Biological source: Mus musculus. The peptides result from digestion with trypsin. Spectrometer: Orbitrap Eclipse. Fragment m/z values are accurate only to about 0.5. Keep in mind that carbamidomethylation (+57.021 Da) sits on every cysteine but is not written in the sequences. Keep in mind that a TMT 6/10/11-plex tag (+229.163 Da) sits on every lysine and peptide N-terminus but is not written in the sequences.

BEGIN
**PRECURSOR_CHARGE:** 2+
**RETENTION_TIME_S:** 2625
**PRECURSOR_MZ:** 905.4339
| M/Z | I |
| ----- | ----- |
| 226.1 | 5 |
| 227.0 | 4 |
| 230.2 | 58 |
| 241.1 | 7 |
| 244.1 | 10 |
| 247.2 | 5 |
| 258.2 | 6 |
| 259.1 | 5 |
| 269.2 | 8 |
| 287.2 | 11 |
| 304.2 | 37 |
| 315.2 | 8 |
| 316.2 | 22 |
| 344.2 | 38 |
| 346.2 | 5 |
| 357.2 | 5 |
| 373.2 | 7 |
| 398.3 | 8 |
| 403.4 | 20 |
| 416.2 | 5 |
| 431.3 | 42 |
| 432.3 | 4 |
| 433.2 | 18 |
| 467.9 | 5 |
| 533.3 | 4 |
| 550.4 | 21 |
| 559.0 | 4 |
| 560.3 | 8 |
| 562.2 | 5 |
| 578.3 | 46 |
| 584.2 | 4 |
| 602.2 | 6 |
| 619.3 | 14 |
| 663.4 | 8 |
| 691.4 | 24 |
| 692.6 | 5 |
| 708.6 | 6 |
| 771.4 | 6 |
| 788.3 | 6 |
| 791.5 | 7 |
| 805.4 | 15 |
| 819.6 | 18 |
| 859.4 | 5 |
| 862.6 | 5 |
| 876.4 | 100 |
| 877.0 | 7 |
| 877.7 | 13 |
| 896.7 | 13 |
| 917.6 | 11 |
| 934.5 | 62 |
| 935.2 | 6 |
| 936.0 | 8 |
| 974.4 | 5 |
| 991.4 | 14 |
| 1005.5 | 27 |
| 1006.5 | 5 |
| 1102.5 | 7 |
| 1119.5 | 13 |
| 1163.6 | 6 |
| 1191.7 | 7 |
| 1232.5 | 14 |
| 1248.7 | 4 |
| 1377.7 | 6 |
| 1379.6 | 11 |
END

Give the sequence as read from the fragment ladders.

Precursor record: m/z 905.4339 | charge 2+ | neutral mass 1808.853 Da.

y ladder, read from the C-terminal end, beginning with water plus a proton (19.018):
y2 304.2: +285.2 = a gap (could be E + R, or V + W, in either order)
y3 433.2: +129.0 = E
y4 562.2: +129.0 = E
y5 619.3: +57.1 = G
y6 805.4: +186.1 = W
y7 876.4: +71.0 = A
y8 991.4: +115.0 = D
y9 1119.5: +128.1 = Q
y10 1232.5: +113.0 = L/I
y11 1379.6: +147.1 = F
Final y -> MH+: 430.3 = a gap (could be N + S, after taking off the terminal +229.16, in either order)

From the N-terminus, the b series, with one proton (1.007) as its origin:
b1 344.2: +343.2 = N with the terminal +229.16
b2 431.3: +87.1 = S
b3 578.3: +147.0 = F
b4 691.4: +113.1 = L/I
b5 819.6: +128.2 = Q
b6 934.5: +114.9 = D
b7 1005.5: +71.0 = A
b8 1191.7: +186.2 = W
b9 1248.7: +57.0 = G
b10 1377.7: +129.0 = E
Subtract the last b ion from the whole peptide (MH+, less water): 414.1 = a gap (could be G + K(+229.16), in either order)

Reading, N- to C-terminus: NSFLQDAWGEE<285.2> (unresolved stretches are given as masses). Each L may be isoleucine.

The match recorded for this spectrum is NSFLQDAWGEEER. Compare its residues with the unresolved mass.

ER weighs 285.144, for the gap of 285.2.
Peptide mass: 1808.853 Da (calculated).

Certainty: 99%
Annotated peaks:
ion	m/z
y2	304.2
y3	433.2
y4	562.2
y5	619.3
y6	805.4
y7	876.4
y8	991.4
y9	1119.5
y10	1232.5
y11	1379.6
b1	344.2
b2	431.3
b3	578.3
b4	691.4
b5	819.6
b6	934.5
b7	1005.5
b8	1191.7
b9	1248.7
b10	1377.7
y2-NH3	287.2
y3-NH3	416.2
y5-NH3	602.2
y6-NH3	788.3
y7-NH3	859.4
y8-NH3	974.4
y9-NH3	1102.5
b3-H2O	560.3
b6-NH3	917.6
a1	316.2
a3	550.4
a4	663.4
a5	791.5
a8	1163.6
a2 or y6^2+	403.4
parent-H2O^2+	896.7
b2 13C	432.3
b7 13C	1006.5